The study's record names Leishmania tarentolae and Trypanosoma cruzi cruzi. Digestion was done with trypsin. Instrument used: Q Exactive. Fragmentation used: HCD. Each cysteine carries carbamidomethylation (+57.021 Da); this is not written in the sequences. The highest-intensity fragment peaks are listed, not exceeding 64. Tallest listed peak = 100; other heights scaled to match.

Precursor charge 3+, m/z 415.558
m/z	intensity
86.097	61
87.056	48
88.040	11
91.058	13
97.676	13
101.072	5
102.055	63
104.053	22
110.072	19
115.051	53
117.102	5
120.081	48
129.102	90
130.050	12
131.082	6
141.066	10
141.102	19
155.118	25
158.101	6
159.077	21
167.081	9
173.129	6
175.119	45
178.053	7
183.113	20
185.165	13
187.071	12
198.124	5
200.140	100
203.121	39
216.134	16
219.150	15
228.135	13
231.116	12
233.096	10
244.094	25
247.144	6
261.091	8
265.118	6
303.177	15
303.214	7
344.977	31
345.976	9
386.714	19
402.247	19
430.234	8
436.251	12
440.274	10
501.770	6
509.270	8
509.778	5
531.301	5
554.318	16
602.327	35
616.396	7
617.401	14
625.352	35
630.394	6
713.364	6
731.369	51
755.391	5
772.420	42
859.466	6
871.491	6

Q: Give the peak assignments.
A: 86.097 Imm-L/I, 87.056 a1, 101.072 Imm-Q, 102.055 Imm-E, 175.119 y1, 200.140 a2, 228.135 b2, 303.177 y2, 402.247 y3, 430.234 y7^2, 509.270 y9^2, 602.327 y5, 713.364 y6-H2O, 731.369 y6, 859.466 y7

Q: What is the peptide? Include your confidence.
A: NIASKEAEVQR 99%
Looks chimeric with: GGEMVFANHKR [z=3] - 115.051 b2, 244.094 b3, 303.214 y2, 440.274 y3, 554.318 y4, 625.352 y5, 772.420 y6, 871.491 y7